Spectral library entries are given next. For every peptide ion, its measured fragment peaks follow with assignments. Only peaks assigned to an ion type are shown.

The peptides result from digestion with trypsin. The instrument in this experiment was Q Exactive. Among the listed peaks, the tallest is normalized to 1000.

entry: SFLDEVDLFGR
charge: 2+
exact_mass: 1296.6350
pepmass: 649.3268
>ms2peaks
201.12 ... 93 "int LD-CO"
207.11 ... 1000 "a2+"
229.12 ... 89 "int LD"
235.11 ... 463 "b2+"
492.30 ... 275 "y4+"
607.32 ... 85 "y5+"
950.46 ... 509 "y8+"
1063.55 ... 374 "y9+"
Probability correct: 99%

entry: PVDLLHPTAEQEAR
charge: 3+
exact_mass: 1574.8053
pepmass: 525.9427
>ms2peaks
110.07 ... 702 "imm H"
169.13 ... 904 "a2+"
175.12 ... 214 "y1+"
197.13 ... 127 "b2+"
246.16 ... 302 "y2+"
312.16 ... 218 "b3+"
425.24 ... 118 "b4+"
451.22 ... 104 "y8++"
479.26 ... 89 "int DLLH"
503.26 ... 400 "y4+"
519.75 ... 82 "y9++"
690.35 ... 221 "y12++"
703.34 ... 521 "y6+"
739.88 ... 84 "y13++"
804.39 ... 222 "y7+"
901.44 ... 1000 "y8+"
Probability correct: 99%

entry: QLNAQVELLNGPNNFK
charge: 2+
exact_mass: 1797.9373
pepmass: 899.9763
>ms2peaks
214.16 ... 265 "a2+"
225.12 ... 251 "b2-NH3+"
242.15 ... 299 "b2+"
339.17 ... 825 "b3-NH3+"
356.19 ... 246 "b3+"
410.20 ... 811 "b4-NH3+"
427.23 ... 208 "b4+"
538.27 ... 222 "b5-NH3+"
637.33 ... 318 "b6-NH3+"
676.34 ... 1000 "y6+"
790.38 ... 401 "y7+"
890.97 ... 340 "parent-H2O++"
891.46 ... 769 "parent-NH3++"
903.48 ... 350 "y8+"
1016.57 ... 317 "y9+"
1145.60 ... 938 "y10+"
1244.68 ... 339 "y11+"
Probability correct: 99%

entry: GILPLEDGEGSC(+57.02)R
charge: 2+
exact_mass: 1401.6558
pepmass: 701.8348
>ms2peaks
171.11 ... 302 "b2+"
175.12 ... 77 "y1+"
183.15 ... 469 "int LP-CO"
211.14 ... 299 "int LP"
284.20 ... 72 "b3+"
340.19 ... 71 "int PLE"
479.20 ... 172 "y4+"
560.24 ... 452 "y10++"
665.27 ... 353 "y6+"
780.30 ... 274 "y7+"
909.34 ... 606 "y8+"
1022.42 ... 314 "y9+"
1119.48 ... 1000 "y10+"
Probability correct: 99%

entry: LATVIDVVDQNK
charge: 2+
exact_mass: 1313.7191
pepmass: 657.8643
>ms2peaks
129.10 ... 424 "y1-H2O+"
147.11 ... 113 "y1+"
157.13 ... 745 "a2+"
173.09 ... 140 "int AT"
173.13 ... 752 "int TV-CO"
183.11 ... 121 "int TV-H2O"
185.13 ... 985 "b2+"
201.12 ... 506 "int TV"
268.17 ... 623 "b3-H2O+"
286.18 ... 658 "b3+"
367.23 ... 431 "b4-H2O+"
385.25 ... 226 "b4+"
504.24 ... 204 "y4+"
603.31 ... 440 "y5+"
702.38 ... 412 "y6+"
817.40 ... 798 "y7+"
930.49 ... 1000 "y8+"
1029.55 ... 165 "y9+"
1130.60 ... 155 "y10+"
Probability correct: 99%